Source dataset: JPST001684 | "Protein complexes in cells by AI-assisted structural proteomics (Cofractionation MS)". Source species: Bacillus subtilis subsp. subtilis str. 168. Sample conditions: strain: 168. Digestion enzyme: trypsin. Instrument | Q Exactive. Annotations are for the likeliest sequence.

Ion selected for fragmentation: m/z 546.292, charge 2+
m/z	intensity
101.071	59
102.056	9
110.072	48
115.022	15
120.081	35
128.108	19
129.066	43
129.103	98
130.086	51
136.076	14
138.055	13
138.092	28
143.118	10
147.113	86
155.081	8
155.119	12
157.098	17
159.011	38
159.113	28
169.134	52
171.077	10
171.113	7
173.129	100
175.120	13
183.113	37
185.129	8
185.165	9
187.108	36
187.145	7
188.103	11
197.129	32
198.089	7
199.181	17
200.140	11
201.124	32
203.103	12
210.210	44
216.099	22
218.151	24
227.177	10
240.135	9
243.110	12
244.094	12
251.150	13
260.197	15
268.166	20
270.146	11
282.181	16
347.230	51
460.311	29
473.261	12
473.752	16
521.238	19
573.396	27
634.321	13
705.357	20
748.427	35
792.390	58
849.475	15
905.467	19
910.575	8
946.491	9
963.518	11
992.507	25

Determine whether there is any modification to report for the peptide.
Negative.

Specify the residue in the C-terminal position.
K, lysine.

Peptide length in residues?
The peptide is 10 residues long.

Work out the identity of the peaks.
147.113 = y1 +K; 521.238 = y4 +DQM; 634.321 = y5 +I; 705.357 = y6 +A; 792.390 = y7 +S; 905.467 = y8 +L; 992.507 = y9 +S; 187.108 = b2 +VS; 129.103 = y1-18; 130.086 = y1-17; 282.181 = b3-18; 159.113 = a2; 101.071 = Q immonium

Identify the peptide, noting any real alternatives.
VSLSAIDQMK (high, 99%)

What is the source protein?
Ribonuclease HIII (rnhC, P94541), residues 8 to 17.

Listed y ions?
y1, y4, y5, y6, y7, y8 and y9.